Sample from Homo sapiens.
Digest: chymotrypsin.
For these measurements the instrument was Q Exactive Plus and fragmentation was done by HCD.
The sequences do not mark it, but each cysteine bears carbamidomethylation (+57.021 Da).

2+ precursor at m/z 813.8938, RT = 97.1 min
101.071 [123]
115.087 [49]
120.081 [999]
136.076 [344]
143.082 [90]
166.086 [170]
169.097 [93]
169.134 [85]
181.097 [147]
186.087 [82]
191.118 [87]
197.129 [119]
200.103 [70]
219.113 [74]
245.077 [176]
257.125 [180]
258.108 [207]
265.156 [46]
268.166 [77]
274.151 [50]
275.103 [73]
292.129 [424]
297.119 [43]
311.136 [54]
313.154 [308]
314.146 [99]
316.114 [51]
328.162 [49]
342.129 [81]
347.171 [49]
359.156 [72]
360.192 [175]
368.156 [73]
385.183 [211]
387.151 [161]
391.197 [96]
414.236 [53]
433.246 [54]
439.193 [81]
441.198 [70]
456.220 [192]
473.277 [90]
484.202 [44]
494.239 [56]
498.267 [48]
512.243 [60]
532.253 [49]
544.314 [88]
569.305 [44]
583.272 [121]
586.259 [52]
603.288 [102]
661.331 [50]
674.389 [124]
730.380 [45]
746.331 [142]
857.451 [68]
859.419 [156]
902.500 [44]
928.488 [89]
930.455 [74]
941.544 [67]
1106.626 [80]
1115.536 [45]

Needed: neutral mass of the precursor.
Taking the proton mass 1.00728 off the m/z and then multiplying by 2 gives 1625.773 Da.

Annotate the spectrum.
[(166.086, "y1"), (313.154, "y2"), (143.082, "b2"), (258.108, "b3"), (387.151, "b4"), (484.202, "b5"), (583.272, "b6"), (746.331, "b7"), (859.419, "b8"), (930.455, "b9"), (1115.536, "b11"), (494.239, "y4-H2O"), (115.087, "a2"), (359.156, "a4"), (257.125, "int. AGQ"), (314.146, "int. GQQ"), (316.114, "int. ADE"), (328.162, "int. QQA"), (342.129, "int. DEP"), (347.171, "int. QAF"), (360.192, "int. PVY"), (385.183, "int. AGQQ"), (441.198, "int. DEPV"), (473.277, "int. PVYI"), (544.314, "int. PVYIA"), (101.071, "Q immonium"), (120.081, "F immonium"), (136.076, "Y immonium")]

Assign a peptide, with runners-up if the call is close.
AADEPVYIAGQQAFF (secure, 99%)

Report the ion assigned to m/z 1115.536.
m/z 1115.536 is b11: the first 11 residues (AADEPVYIAGQ), charge 1+.